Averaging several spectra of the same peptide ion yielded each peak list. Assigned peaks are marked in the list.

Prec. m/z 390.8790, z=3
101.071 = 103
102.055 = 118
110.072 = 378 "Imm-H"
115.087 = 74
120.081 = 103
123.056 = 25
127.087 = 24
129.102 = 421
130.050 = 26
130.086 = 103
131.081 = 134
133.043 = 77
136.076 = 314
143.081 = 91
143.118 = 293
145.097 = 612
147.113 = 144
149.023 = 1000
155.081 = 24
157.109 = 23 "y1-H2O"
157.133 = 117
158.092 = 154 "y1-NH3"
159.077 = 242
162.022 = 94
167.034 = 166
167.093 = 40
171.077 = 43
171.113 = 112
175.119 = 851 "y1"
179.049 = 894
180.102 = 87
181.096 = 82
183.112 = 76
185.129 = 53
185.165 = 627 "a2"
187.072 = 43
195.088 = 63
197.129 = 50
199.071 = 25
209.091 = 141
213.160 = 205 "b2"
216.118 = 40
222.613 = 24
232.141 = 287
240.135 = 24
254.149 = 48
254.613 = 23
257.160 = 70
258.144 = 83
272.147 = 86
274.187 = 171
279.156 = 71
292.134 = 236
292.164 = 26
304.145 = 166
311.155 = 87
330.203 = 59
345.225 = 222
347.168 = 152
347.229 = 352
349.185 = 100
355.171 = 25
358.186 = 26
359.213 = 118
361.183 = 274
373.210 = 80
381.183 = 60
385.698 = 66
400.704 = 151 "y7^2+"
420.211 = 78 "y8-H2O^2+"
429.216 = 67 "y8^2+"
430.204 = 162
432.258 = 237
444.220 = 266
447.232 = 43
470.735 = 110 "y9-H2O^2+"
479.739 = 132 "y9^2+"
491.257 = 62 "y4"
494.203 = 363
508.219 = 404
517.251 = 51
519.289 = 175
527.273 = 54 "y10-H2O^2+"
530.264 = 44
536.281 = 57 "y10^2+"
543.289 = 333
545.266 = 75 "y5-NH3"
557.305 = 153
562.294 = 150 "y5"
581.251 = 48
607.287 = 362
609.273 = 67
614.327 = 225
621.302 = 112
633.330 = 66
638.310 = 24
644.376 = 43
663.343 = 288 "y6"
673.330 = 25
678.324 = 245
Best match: VLTGHTATNTR
Conf.: high
Elemental formula: C48H83N17O17; Calculated mass: 1169.6153 Da; Protein's organism: Escherichia coli

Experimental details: Sample source (organism): Escherichia coli. Frag. method: HCD.